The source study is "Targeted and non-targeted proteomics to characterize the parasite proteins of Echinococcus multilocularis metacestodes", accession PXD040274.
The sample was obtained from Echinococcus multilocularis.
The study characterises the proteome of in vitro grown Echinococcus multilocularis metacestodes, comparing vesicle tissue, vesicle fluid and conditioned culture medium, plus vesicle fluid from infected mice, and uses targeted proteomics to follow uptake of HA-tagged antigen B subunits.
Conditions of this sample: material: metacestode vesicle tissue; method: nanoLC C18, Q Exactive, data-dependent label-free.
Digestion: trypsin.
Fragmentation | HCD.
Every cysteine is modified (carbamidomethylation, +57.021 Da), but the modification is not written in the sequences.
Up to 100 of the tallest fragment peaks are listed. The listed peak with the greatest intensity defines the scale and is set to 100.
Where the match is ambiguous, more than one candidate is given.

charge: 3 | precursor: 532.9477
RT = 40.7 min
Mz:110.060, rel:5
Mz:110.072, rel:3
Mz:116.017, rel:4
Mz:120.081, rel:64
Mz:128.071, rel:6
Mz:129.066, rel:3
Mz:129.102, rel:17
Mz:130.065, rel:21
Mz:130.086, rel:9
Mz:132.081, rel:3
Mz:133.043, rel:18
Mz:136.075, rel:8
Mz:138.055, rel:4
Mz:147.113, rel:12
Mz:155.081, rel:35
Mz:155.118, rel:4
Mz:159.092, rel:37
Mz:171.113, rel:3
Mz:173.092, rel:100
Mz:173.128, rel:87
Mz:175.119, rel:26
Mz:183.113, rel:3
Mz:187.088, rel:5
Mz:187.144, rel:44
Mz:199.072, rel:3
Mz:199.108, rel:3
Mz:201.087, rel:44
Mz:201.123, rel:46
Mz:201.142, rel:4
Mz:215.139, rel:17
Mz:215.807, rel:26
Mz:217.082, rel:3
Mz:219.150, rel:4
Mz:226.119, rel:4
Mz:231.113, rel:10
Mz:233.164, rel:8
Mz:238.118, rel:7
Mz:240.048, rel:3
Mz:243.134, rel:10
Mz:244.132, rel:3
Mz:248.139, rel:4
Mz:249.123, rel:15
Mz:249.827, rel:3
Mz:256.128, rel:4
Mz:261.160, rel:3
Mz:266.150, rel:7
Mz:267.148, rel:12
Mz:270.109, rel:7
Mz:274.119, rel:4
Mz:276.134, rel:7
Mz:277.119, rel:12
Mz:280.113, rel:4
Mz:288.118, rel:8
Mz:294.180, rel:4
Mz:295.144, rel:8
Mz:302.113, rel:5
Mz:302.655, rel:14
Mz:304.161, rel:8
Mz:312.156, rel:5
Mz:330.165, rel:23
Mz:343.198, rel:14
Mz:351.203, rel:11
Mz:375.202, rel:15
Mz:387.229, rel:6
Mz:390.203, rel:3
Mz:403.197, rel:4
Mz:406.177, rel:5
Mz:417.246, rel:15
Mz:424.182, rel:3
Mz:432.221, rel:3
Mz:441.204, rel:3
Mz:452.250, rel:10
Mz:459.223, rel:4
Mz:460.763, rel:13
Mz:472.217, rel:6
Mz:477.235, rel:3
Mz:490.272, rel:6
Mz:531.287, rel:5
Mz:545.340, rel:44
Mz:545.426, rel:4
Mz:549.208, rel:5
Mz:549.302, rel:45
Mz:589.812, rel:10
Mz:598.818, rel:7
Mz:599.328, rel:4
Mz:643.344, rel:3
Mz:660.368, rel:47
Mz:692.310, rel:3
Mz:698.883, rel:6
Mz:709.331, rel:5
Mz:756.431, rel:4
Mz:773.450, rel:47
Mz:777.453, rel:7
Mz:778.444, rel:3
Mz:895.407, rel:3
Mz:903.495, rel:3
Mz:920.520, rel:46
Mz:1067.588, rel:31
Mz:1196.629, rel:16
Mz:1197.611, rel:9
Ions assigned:
175.119 y1 +R
304.161 y2 +E
417.246 y3 +I
545.340 y4 +K
660.368 y5 +D
773.450 y6 +I
387.229 y6^2+
920.520 y7 +F
460.763 y7^2+
1067.588 y8 +F
1196.629 y9 +E
598.818 y9^2+
698.883 y11^2+ +SL
201.087 b2 +AE
288.118 b3 +S
643.344 y5-NH3
756.431 y6-NH3
903.495 y7-NH3
452.250 y7-NH3^2+
589.812 y9-H2O^2+
270.109 b3-H2O
173.092 a2
173.128 int. SL-CO
183.113 int. SL-H2O
199.072 int. ES-H2O
201.123 int. SL
217.082 int. ES
233.164 int. FI-CO
243.134 int. LE
249.123 int. EF-CO
261.160 int. FI
267.148 int. FF-CO
277.119 int. EF
295.144 int. FF
312.156 int. ESL-H2O
330.165 int. ESL
390.203 int. LEF
477.235 int. SLEF
120.081 immonium F
Putative IDs: {"AESLEFFIDKIER": "99%"}
Modified residues: none; Molecular formula: C73H113N17O23; Matched intensity: 60%; Backbone bonds with an ion: 11 of 12; Protein match: Kinesin light chain (EmuJ_000211900, A0A087W1F0); Location: 49-61; Taxon: Echinococcus multilocularis
Probable second peptide in the scan: TIQFVDWCPTGFK/3 at m/z 533.59, with y1 147.113, b2 215.139, y2 294.180, b3 343.198, y3 351.203, y5 549.302, y6 709.331, y7 895.407